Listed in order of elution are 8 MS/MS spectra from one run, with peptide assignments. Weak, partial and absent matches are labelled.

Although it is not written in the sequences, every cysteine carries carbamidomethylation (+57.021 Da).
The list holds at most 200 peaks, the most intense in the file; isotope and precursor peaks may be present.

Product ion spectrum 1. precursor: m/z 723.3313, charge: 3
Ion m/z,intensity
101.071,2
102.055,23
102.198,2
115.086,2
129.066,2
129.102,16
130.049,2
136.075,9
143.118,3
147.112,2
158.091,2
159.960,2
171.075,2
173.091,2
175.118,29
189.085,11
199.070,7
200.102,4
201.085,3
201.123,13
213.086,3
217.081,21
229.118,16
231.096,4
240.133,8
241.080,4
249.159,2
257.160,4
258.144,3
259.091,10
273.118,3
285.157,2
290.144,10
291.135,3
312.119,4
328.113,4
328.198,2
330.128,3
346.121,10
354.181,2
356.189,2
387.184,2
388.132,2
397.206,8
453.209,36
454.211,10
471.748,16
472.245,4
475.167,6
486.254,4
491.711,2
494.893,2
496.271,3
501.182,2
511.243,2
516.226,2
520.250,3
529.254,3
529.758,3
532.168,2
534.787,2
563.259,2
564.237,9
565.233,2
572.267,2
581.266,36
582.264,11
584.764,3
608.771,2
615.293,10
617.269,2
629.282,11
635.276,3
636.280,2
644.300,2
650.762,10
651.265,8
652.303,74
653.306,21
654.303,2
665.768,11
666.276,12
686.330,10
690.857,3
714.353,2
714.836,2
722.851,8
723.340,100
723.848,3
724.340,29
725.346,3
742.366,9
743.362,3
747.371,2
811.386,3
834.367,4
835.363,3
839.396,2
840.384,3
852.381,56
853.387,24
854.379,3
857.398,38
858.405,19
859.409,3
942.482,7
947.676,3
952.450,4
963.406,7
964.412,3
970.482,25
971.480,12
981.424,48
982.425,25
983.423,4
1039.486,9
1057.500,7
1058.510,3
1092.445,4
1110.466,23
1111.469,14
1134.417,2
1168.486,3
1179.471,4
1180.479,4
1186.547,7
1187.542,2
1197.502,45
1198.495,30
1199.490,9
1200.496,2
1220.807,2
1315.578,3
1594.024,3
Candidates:
  VEKEEAGGGISEEEAAQYDR via the M+1 peak: good, 90%
Calculated monoisotopic mass: 2165.9713 Da
Bond coverage: 14 of 19
Species: Homo sapiens
What each peak is: y5 at 652.303, y7 at 852.381, y8 at 981.424, y10 at 1197.502, b9 at 857.398, y3 at 453.209, y4 at 581.266, y10 iso1 at 1198.495, y1 at 175.118, b10 at 970.482, y8 iso1 at 982.425, y7 iso1 at 853.387, Imm-E at 102.055, y9 at 1110.466, internal-SE at 217.081, y5 iso1 at 653.306, b9 iso1 at 858.405, b2 at 229.118, y9 iso1 at 1111.469, a2 at 201.123, b10 iso1 at 971.480, internal-SE-CO at 189.085, y4 iso1 at 582.264, internal-SEE at 346.121, internal-EE at 259.091, y3 iso1 at 454.211, b6 at 686.330, y2 at 290.144, b5 at 615.293, y4-NH3 at 564.237, Imm-Y at 136.075, b11-H2O at 1039.486, y10 iso2 at 1199.490, internal-EK-H2O at 240.133, y8-H2O at 963.406, b11 at 1057.500, internal-SE-H2O at 199.070, b12 at 1186.547, a10 at 942.482, internal-SEEE at 475.167, internal-EE-H2O at 241.080, y7-H2O at 834.367, y10-NH3 at 1180.479, y10-H2O at 1179.471, b4 at 486.254, internal-AQ at 200.102, internal-EE-CO at 231.096, y8 iso2 at 983.423, internal-EEA-H2O at 312.119, y9-H2O at 1092.445, internal-SEE-H2O at 328.113, y4++ at 291.135, b11 iso1 at 1058.510, b11-H2O++ at 520.250, b13 at 1315.578, b11++ iso1 at 529.758, internal-EEA at 330.128, internal-EA at 201.085, internal-EK at 258.144, b11++ at 529.254, b9 iso2 at 859.409, y2-NH3 at 273.118, y5-NH3 at 635.276, y8-H2O iso1 at 964.412, y4-H2O at 563.259, b9-H2O at 839.396, internal-EKEE at 516.226, y10 iso3 at 1200.496, b12 iso1 at 1187.542, y5-NH3 iso1 at 636.280, Imm-Q at 101.071, internal-EEE at 388.132, internal-AG at 129.066, internal-GGGI at 285.157, internal-EKE at 387.184, y1-NH3 at 158.091, internal-EA-CO at 173.091

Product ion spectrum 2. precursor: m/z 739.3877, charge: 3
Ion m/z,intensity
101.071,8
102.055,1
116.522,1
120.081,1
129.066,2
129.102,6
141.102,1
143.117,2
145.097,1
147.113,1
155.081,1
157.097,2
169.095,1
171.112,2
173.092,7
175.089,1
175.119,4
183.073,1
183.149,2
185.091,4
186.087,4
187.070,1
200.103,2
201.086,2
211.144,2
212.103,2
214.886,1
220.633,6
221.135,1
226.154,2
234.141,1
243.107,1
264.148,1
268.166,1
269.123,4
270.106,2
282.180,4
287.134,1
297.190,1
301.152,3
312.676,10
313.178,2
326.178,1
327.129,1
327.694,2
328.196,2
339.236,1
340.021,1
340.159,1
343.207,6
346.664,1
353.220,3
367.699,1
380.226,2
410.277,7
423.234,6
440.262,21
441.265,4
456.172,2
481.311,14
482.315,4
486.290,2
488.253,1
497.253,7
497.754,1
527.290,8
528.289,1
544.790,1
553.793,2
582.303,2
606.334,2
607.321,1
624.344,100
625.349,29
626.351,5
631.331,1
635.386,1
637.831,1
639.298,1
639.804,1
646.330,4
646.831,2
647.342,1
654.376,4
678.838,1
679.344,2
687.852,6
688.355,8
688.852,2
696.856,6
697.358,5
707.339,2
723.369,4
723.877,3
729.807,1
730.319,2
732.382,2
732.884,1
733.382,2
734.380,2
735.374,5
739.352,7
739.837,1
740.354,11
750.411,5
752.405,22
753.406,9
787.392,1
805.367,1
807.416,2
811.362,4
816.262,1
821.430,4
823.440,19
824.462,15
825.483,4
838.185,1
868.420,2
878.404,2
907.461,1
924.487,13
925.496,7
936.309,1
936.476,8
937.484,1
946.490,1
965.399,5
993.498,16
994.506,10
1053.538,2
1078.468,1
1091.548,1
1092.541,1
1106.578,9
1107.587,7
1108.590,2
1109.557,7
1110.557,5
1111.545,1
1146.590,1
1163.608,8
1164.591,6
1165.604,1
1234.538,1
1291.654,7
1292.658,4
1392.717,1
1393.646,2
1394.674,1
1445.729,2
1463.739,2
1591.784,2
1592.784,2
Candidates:
  KPLAAPGDGEGLGQTAQPSPPAR via the M+1 peak: good, 90%
Calculated monoisotopic mass: 2214.1393 Da
Bond coverage: 18 of 22
Species: Homo sapiens
What each peak is: y6 at 624.344, y6 iso1 at 625.349, y7 at 752.405, y4 at 440.262, y8 at 823.440, b11 at 993.498, b5 at 481.311, y9 at 924.487, y6++ at 312.676, b11 iso1 at 994.506, b12 at 1106.578, y7 iso1 at 753.406, b13 at 1163.608, b10 at 936.476, Imm-Q at 101.071, y5 at 527.290, b15-H2O++ iso1 at 688.355, b4 at 410.277, y9 iso1 at 925.496, b12 iso1 at 1107.587, b11++ at 497.253, y11 at 1109.557, internal-TA at 173.092, b14 at 1291.654, y4++ at 220.633, b15-H2O++ at 687.852, y4-NH3 at 423.234, y3 at 343.207, b15++ at 696.856, y7-NH3 at 735.374, b8 at 750.411, b15++ iso1 at 697.358, y6 iso2 at 626.351, y11 iso1 at 1110.557, internal-PS at 185.091, b5 iso1 at 482.315, y4 iso1 at 441.265, internal-GQT-H2O at 269.123, y1 at 175.119, b16-H2O++ at 723.369, b14 iso1 at 1292.658, internal-PLA at 282.180, b14++ at 646.330, internal-GQ at 186.087, internal-QTA at 301.152, b16-H2O++ iso1 at 723.877, internal-PLAA at 353.220, internal-PGD at 270.106, b13++ at 582.303, b12 iso2 at 1108.590, internal-PL at 211.144, b17 iso1 at 1592.784, b14++ iso1 at 646.831, internal-GL-CO at 143.117, internal-AQ at 200.103, b16 at 1463.739, b15-H2O++ iso2 at 688.852, b12++ at 553.793, y15++ at 733.382, internal-PGDGE at 456.172, y6++ iso1 at 313.178, b2 at 226.154, b16++ at 732.382, internal-PS-CO at 157.097, y6-H2O at 606.334, b16-H2O at 1445.729, internal-PL-CO at 183.149, internal-GL at 171.112, b17 at 1591.784, y7-H2O++ at 367.699, b11++ iso1 at 497.754, y11-H2O at 1091.548, internal-GQT at 287.134, b17-H2O++ at 787.392, b3 at 339.236, internal-TA-CO at 145.097, b16++ iso1 at 732.884, b12-H2O++ at 544.790, b7 at 635.386, b10 iso1 at 937.484, y5 iso1 at 528.289, b15 at 1392.717, y9-NH3 at 907.461, b11-H2O++ at 488.253, y6-NH3 at 607.321, internal-PGDG at 327.129, internal-AP at 169.095, internal-PG at 155.081, y4++ iso1 at 221.135, b13-NH3 at 1146.590, y13-H2O++ at 631.331, y3-NH3 at 326.178, internal-AP-CO at 141.102, Imm-E at 102.055, y5++ at 264.148, internal-GE at 187.070

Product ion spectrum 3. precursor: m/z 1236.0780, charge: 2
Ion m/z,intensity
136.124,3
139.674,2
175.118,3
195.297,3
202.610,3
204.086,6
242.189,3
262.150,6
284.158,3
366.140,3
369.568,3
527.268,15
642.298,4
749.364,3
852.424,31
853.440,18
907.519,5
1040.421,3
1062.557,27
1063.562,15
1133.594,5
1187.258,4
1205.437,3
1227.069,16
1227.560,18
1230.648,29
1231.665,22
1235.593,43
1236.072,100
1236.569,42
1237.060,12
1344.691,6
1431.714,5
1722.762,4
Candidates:
  STLQDSDEYSNPAPLPLDQHSR via the M+1 peak: good, 90%
Calculated monoisotopic mass: 2469.1408 Da
Bond coverage: 10 of 21
Species: Homo sapiens
What each peak is: y7 at 852.424, y11 at 1230.648, y9 at 1062.557, prec-NH3++ iso1 at 1227.560, prec-NH3++ at 1227.069, y9 iso1 at 1063.562, y4 at 527.268, y12 at 1344.691, y2 at 262.150, y10 at 1133.594, y13 at 1431.714, y5 at 642.298, b3-H2O at 284.158, y1 at 175.118

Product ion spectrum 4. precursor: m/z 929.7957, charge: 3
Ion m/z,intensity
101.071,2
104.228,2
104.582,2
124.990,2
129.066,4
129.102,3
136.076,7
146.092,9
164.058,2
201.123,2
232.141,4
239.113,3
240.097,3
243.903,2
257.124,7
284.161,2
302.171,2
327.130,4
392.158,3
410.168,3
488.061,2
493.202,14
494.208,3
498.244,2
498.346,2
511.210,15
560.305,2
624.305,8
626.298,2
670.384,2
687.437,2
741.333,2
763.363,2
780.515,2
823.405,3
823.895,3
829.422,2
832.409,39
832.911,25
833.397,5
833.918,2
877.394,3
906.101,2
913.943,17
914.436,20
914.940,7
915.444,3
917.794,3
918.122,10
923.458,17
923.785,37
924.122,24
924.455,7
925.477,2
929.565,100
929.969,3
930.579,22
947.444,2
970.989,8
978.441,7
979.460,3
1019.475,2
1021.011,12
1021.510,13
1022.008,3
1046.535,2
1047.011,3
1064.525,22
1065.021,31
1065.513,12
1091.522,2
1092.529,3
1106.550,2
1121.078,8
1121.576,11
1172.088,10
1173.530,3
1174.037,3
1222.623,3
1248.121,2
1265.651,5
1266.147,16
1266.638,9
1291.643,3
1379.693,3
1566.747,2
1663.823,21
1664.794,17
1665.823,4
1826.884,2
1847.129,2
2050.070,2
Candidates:
  QQSTTLSTLYPSTSSLLTNHQHEGR via the M+1 peak: good, 90%
Calculated monoisotopic mass: 2785.3631 Da
Bond coverage: 15 of 24
Species: Homo sapiens
What each peak is: y15++ at 832.409, prec-NH3+++ at 923.785, y19++ iso1 at 1065.021, y15++ iso1 at 832.911, prec-NH3+++ iso1 at 924.122, y19++ at 1064.525, y15 at 1663.823, prec-H2O+++ at 923.458, y16++ at 913.943, y23++ iso1 at 1266.147, y18++ iso1 at 1021.510, y18++ at 1021.011, y19++ iso2 at 1065.513, y20++ iso1 at 1121.576, y23++ iso2 at 1266.638, y20++ at 1121.078, prec-NH3+++ iso2 at 924.455, Imm-Y at 136.076, b2 at 257.124, y8 at 978.441, y23++ at 1265.651, b3-NH3 at 327.130, y2 at 232.141, b2-NH3 at 240.097, b2-H2O at 239.113, y9 iso1 at 1092.529, y11 at 1291.643, y18++ iso2 at 1022.008, y15-H2O++ at 823.405, y15-NH3++ at 823.895, y7 at 877.394, b8-H2O at 829.422, y5 at 626.298, y14 at 1566.747, a1 at 101.071, y4 at 498.244, y16 at 1826.884, b10-NH3 at 1106.550, internal-TLS-H2O at 284.161, y9 at 1091.522, y6 at 763.363, internal-LS at 201.123, internal-TLS at 302.171

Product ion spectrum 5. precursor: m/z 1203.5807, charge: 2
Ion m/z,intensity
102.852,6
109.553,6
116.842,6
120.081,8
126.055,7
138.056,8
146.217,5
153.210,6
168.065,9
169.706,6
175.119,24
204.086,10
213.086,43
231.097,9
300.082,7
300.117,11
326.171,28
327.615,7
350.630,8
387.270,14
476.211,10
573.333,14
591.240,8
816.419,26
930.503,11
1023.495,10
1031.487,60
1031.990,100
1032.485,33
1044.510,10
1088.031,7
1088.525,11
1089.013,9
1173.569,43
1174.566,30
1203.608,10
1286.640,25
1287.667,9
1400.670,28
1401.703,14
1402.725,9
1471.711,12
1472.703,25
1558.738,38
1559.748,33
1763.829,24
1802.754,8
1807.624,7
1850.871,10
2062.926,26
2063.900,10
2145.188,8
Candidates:
  ETLPDSGFSAN(deam)IEDINEADLVR: fair, 80%
  ETLPDSGFSANIEDINEADLVR via the M+1 peak: speculative, 10%
A deamidated peptide is hard to tell from a heavier isotope of the unmodified one.
Species: Homo sapiens
What each peak is (top candidate): y19++ at 1031.990, y10 at 1173.569, b2-H2O at 213.086, y19++ iso1 at 1032.485, y10 iso1 at 1174.566, b3-H2O at 326.171, y19 at 2062.926, y7 at 816.419, y13 at 1472.703, y11 at 1286.640, y16 at 1763.829, y1 at 175.119, y3 at 387.270, y12 at 1401.703, y5 at 573.333, y20++ at 1088.525, internal-PDS at 300.117, y17 at 1850.871, y9 at 1044.510, b2 at 231.097, internal-PDSGFS at 591.240, Imm-F at 120.081

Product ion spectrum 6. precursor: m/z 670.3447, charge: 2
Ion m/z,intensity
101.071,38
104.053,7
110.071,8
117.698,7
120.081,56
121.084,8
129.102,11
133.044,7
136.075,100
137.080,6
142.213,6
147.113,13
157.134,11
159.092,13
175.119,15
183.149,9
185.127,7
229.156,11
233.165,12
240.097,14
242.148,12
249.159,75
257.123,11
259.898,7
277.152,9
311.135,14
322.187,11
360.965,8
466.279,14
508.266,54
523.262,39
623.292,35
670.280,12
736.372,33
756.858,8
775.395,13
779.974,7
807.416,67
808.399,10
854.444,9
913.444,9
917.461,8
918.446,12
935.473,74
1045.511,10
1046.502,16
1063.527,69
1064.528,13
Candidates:
  YLQQALDWFR: firm, 99%
Calculated monoisotopic mass: 1338.6721 Da
Bond coverage: 8 of 9
Species: Homo sapiens
What each peak is: Imm-Y at 136.075, a2 at 249.159, y7 at 935.473, y8 at 1063.527, y6 at 807.416, Imm-F at 120.081, y3 at 508.266, y8-H2O++ at 523.262, Imm-Q at 101.071, y4 at 623.292, y5 at 736.372, y8-NH3 at 1046.502, y1 at 175.119, y8 iso1 at 1064.528, Imm-W at 159.092, y7-NH3 at 918.446, internal-LQ at 242.148, internal-AL-CO at 157.134, internal-QQ at 257.123, y2 at 322.187, y8-H2O at 1045.511, b2 at 277.152, y7-H2O at 917.461, Imm-F iso1 at 121.084, internal-AL at 185.127, Imm-Y iso1 at 137.080

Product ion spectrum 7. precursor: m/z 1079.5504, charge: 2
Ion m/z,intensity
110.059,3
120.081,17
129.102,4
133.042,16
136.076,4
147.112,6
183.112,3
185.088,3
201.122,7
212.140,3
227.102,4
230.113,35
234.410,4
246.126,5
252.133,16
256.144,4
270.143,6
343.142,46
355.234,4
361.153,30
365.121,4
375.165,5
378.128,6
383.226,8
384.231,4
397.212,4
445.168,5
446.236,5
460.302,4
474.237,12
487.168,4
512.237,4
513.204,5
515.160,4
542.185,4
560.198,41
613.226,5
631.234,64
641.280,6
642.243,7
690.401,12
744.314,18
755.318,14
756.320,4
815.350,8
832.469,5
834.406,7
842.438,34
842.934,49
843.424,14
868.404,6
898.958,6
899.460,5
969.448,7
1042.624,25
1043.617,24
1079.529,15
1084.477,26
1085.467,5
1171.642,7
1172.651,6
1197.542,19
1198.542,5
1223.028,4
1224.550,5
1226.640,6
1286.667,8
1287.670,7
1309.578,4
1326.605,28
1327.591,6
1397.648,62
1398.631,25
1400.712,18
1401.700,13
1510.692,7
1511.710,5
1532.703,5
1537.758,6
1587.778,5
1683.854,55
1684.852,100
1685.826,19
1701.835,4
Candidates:
  VTCLPWNDEPLAAETSLLK via the M+1 peak: good, 90%
Calculated monoisotopic mass: 2156.0824 Da
Bond coverage: 10 of 18
Species: Homo sapiens
What each peak is: y15 iso1 at 1684.852, y15 at 1683.854, y15++ iso1 at 842.934, b3-H2O at 343.142, y15++ at 842.438, b3 at 361.153, y10 at 1042.624, y13 at 1400.712, Imm-C(cam) at 133.042, b4 at 474.237, y6 at 690.401, y12 at 1286.667, y12 iso1 at 1287.670, y11 at 1171.642, b2 at 201.122, y16++ at 898.958, y11 iso1 at 1172.651, y1 at 147.112, internal-PWND at 513.204, y8 at 832.469, y16++ iso1 at 899.460, y1-H2O at 129.102, b2-H2O at 183.112

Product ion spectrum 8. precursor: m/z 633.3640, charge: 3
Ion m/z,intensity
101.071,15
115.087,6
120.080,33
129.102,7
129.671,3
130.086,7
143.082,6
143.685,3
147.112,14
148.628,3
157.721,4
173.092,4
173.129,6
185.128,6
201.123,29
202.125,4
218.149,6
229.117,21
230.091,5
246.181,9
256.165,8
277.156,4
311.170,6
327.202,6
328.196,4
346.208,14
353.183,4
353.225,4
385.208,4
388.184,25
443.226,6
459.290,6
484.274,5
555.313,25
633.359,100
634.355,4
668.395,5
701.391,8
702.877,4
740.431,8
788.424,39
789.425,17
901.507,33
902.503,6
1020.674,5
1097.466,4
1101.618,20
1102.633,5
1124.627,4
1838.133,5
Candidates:
  VEAALALQSLISNQIQAK via the M+1 peak: good, 90%
Calculated monoisotopic mass: 1896.0680 Da
Bond coverage: 12 of 17
Species: Homo sapiens
What each peak is: y7 at 788.424, y8 at 901.507, a2 at 201.123, b6 at 555.313, b2 at 229.117, y10 at 1101.618, y7 iso1 at 789.425, Imm-Q at 101.071, y3 at 346.208, y1 at 147.112, internal-AAL at 256.165, y6 at 701.391, y1-H2O at 129.102, y1-NH3 at 130.086, internal-ISNQ at 443.226, y8 iso1 at 902.503, y4 at 459.290, internal-AL at 185.128, internal-AALA at 327.202, internal-AA at 143.082, y2 at 218.149, internal-AA-CO at 115.087, b5 at 484.274, b7 at 668.395, y3-H2O at 328.196, internal-EAAL at 385.208, b4-H2O at 353.183, a2 iso1 at 202.125

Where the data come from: Source organism: Homo sapiens. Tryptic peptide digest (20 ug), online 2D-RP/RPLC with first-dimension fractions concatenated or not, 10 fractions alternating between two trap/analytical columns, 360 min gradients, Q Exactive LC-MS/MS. Recorded for this sample: fraction: 10. Digestion enzyme: trypsin. The method of fragmentation was HCD.